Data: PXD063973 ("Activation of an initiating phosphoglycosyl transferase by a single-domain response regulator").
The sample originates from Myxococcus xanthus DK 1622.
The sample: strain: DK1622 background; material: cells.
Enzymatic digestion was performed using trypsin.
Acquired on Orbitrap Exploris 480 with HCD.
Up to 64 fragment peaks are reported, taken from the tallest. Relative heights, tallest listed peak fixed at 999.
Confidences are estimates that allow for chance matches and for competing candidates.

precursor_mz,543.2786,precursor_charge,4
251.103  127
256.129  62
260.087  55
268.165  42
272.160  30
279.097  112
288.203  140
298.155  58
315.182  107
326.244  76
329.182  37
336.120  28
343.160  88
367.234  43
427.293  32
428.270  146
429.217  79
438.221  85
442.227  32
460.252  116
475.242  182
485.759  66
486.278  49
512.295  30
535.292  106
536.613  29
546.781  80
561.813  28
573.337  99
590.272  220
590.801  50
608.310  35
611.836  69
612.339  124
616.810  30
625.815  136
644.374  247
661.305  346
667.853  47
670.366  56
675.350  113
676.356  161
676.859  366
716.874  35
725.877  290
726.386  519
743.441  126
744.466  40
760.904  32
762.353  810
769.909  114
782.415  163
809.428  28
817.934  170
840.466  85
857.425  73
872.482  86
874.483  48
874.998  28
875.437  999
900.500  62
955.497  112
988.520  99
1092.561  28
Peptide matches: {"YDGSLALTVASHN[Deamidated]GLGTSHLR": "99%"}
Modified residues: deamidation on N13
Formula: C93H148N28O32
Calculated mass: 2169.0814 Da
Precursor error: +1.8 ppm
Intensity explained: 27%
Backbone bonds with an ion: 14 of 20
Peak assignments:
288.20 → y2 +LR
512.30 → y4 +SH
670.37 → y6 +GT
840.47 → y8 +GL
955.50 → y9 +N[Deamidated]
1092.56 → y10 +H
546.78 → y10++
625.82 → y12++ +AS
675.35 → y13++ +V
725.88 → y14++ +T
782.42 → y15++ +L
817.93 → y16++ +A
874.48 → y17++ +L
612.34 → y18+++ +S
279.10 → b2 +YD
336.12 → b3 +G
608.31 → b12++
616.81 → y12-H2O++
716.87 → y14-H2O++
809.43 → y16-NH3++
251.10 → a2
260.09 → int. DGS
272.16 → int. SLA
329.18 → int. GSLA
343.16 → int. N[Deamidated]GLG